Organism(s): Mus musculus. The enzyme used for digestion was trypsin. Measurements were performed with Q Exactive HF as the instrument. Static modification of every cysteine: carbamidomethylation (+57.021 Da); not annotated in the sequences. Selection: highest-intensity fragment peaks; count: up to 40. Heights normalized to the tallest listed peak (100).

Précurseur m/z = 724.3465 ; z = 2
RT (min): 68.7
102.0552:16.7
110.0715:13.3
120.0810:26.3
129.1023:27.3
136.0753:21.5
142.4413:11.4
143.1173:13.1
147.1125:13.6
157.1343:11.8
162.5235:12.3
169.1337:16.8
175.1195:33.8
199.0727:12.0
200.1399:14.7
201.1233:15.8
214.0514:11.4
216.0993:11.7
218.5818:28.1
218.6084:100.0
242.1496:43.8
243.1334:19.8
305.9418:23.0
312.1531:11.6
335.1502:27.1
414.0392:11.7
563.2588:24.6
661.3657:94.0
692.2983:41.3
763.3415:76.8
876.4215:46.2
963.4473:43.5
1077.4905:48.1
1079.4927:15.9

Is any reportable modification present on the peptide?
No reportable modification.

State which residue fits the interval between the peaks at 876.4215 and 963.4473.
The gap amounts to 87.0258; the matching residue is serine (S) at residue mass 87.0320.

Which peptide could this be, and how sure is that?
1. AGLENSLAEVECR [confident, 99%]

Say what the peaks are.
[(102.06, "immonium E"), (175.12, "y(1)"), (201.12, "int. SL"), (242.15, "b(3)"), (243.13, "int. LE"), (335.15, "y(2)"), (563.26, "y(4)"), (692.30, "y(5)"), (763.34, "y(6)"), (876.42, "y(7)"), (963.45, "y(8)"), (1077.49, "y(9)")]